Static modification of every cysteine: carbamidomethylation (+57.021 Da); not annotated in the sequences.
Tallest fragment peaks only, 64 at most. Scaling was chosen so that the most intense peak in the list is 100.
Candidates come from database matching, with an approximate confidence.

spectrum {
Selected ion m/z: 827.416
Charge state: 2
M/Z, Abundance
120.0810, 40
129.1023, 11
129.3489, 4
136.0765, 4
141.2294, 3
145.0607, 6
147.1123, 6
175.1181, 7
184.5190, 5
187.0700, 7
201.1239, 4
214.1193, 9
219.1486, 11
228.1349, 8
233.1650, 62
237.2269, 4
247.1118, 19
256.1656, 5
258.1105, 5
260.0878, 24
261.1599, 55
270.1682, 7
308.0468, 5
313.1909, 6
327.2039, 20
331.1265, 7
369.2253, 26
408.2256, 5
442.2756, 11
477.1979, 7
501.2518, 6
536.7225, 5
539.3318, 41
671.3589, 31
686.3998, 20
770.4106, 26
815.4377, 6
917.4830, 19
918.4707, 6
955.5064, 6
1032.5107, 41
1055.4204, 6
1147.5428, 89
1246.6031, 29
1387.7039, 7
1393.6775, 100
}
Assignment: FIFVDDFVNTSPPR 99%
PTMs: none
Monoisotopic mass: 1652.8199 Da
Explained intensity: 62%
Bond coverage: 8 of 13
Neutral mass: 1652.817 Da
Peak identities:
175.1181: y1
369.2253: y3
770.4106: y7
917.4830: y8
1032.5107: y9
1147.5428: y10
1246.6031: y11
1393.6775: y12
261.1599: b2
408.2256: b3
233.1650: a2
214.1193: int VN
477.1979: int FVDD
120.0810: imm(F)

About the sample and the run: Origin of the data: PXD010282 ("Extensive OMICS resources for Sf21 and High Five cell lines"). Species listed for the study: Spodoptera frugiperda and Trichoplusia ni. The sample: strain: High Five; material: cells; extract: tryptic peptides, high pH reversed-phase prefractionated; method: MaxQuant Andromeda peak list, HCD FTMS. enzyme=trypsin. Charge deconvolution was applied to those fragments whose charge was readable.